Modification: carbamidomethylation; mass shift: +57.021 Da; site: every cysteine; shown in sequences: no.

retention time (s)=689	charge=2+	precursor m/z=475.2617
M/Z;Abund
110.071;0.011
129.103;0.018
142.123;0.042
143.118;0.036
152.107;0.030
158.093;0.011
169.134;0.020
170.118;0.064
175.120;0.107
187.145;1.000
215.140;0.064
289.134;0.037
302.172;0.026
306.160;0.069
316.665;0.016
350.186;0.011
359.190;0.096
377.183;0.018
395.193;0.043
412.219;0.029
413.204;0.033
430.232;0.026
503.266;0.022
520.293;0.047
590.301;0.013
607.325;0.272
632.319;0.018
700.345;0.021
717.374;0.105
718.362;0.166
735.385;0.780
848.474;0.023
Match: TIQSK(hib)MR
Est. probability: 0.90
Not ruled out: n/a
Cleavages seen: 6 of 6
From protein: Spectrin beta chain, non-erythrocytic 1 (Sptbn1, Q62261)
Measured neutral mass: 948.509 Da
Assignments: 158.093 y1-NH3, 175.120 y1, 187.145 a2, 215.140 b2, 289.134 y2-NH3, 302.172 internal SK(hib), 306.160 y2, 359.190 y5-H2O++, 412.219 b4-H2O, 413.204 b4-NH3, 430.232 b4, 503.266 y3-NH3, 520.293 y3, 590.301 y4-NH3, 607.325 y4, 717.374 y5-H2O, 718.362 y5-NH3, 735.385 y5, 848.474 y6

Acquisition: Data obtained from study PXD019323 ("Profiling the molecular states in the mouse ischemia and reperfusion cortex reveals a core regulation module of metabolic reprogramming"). Sample from Mus musculus. The protease here was trypsin. Instrument: Q Exactive Plus; fragmentation: HCD.